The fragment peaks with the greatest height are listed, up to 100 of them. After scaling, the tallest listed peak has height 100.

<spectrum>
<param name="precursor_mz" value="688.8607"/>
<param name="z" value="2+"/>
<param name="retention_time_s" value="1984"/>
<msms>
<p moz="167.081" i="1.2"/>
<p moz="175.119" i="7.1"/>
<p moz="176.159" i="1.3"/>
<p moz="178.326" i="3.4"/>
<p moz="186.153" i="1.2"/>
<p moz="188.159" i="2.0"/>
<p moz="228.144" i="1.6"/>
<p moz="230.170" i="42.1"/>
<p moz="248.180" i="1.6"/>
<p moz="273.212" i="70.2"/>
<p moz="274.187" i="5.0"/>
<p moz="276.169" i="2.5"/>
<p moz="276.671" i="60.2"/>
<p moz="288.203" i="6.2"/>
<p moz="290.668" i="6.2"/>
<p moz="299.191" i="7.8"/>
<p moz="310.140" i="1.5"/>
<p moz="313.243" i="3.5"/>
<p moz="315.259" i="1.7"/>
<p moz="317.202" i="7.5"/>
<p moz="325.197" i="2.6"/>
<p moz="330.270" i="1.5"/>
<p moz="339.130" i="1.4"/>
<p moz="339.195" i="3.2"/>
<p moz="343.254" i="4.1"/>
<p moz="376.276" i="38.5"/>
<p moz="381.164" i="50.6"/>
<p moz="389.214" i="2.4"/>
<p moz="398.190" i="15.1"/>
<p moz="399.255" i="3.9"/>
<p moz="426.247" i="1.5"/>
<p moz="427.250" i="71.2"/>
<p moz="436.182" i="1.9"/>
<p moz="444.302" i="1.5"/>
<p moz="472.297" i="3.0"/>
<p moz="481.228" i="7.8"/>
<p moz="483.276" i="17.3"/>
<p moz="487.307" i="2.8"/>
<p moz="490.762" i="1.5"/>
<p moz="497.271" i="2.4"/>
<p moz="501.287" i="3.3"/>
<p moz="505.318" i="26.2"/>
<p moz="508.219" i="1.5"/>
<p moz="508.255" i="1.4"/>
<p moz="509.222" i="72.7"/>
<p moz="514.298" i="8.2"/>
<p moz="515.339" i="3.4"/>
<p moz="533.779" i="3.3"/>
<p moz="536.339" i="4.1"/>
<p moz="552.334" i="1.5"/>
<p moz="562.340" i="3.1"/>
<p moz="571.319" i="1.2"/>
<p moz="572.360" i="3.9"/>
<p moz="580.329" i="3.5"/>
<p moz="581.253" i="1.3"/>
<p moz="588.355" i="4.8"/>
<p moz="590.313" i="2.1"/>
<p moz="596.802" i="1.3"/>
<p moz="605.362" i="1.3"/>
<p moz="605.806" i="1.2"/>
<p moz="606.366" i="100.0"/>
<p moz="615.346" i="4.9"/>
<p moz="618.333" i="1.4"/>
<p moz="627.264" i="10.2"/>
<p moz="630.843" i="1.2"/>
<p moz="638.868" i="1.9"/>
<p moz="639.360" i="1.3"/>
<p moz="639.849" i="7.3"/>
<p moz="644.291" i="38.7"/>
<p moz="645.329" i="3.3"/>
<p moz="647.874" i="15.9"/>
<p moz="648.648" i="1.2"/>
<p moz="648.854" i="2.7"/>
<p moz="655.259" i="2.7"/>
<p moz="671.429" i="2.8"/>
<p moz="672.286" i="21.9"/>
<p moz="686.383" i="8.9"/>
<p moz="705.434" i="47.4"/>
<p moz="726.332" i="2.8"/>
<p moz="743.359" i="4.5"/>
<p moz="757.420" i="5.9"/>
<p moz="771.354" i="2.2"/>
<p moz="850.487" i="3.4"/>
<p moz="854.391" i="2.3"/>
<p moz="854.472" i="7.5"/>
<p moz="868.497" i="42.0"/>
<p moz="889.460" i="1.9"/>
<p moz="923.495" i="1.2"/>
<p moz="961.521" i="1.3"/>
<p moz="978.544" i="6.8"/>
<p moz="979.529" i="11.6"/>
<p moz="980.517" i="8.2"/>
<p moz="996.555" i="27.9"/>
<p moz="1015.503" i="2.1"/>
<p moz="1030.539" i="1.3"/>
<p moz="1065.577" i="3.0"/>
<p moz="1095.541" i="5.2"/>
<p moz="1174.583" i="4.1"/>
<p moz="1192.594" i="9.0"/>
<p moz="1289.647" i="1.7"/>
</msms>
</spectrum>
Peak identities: {"376.276": "y1", "505.318": "y2", "606.366": "y3", "705.434": "y4", "868.497": "y5", "996.555": "y6", "381.164": "b1", "509.222": "b2", "672.286": "b3", "771.354": "b4", "487.307": "y2-H2O", "588.355": "y3-H2O", "850.487": "y5-H2O", "978.544": "y6-H2O", "979.529": "y6-NH3", "655.259": "b3-NH3", "854.391": "b5-H2O", "481.228": "a2", "644.291": "a3", "743.359": "a4", "230.170": "cleaved tag"}
Possible identities:
1. (+229.16)-C(+47.98)QYVTEK(+229.16), 0.90
Monoisotopic mass: 1375.7059 Da | Backbone bonds with an ion: 6 of 6 | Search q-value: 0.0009 | Order not shown by the fragments: none

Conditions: The sample material stems from Mus musculus. Conditions of this sample: strain: C57BL/6J; material: quadriceps muscle; extract: TiO2 phosphopeptide enrichment (acetyl-lysine flow-through); sex: male; mixed groups: young, aged, aged + Corylin, pooled reference. The proteins had been digested by trypsin. The mass spectrometer used for acquisition was Orbitrap Fusion Lumos.